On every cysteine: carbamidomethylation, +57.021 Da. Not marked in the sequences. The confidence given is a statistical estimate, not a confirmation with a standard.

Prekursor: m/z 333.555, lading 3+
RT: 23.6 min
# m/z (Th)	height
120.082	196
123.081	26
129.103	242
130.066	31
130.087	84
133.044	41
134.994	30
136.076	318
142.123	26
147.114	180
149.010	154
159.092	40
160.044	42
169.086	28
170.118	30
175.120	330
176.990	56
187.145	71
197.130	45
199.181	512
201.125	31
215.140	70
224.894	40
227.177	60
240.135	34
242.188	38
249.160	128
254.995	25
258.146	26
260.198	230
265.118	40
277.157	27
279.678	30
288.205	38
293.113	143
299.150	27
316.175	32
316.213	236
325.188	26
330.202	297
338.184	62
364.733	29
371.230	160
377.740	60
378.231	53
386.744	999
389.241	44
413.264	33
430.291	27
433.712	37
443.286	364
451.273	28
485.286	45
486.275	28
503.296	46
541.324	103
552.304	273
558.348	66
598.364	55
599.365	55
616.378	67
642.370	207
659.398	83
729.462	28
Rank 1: LIITQVRR (very strong, 99%)
Modified residues: none | Elemental formula: C44H83N15O11 | Calculated monoisotopic mass: 997.6396 Da | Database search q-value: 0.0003 | Protein match: Leucine-rich PPR motif-containing protein, mitochondrial (LRPPRC, P42704) | Protein positions: 1110-1117 | Measured neutral mass: 997.643 Da
Fragment annotation:
| m/z | ion |
|---|---|
| 175.12 | y1 |
| 187.15 | int(IT-CO) |
| 197.13 | int(IT-H2O) |
| 199.18 | a2 |
| 215.14 | int(IT) |
| 227.18 | b2 |
| 279.68 | y4²⁺ |
| 330.20 | y5²⁺ |
| 377.74 | y6-H2O²⁺ |
| 378.23 | y6-NH3²⁺ |
| 386.74 | y6²⁺ |
| 413.26 | y3-NH3 |
| 430.29 | y3 |
| 443.29 | y7²⁺ |
| 485.29 | int(TQVR) |
| 541.32 | y4-NH3 |
| 558.35 | y4 |
| 642.37 | y5-NH3 |
| 659.40 | y5 |

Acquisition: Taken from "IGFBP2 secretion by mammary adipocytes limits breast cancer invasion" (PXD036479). Biological source: Homo sapiens. Digestion of the proteins employed trypsin. Acquisition: HCD on Q Exactive HF.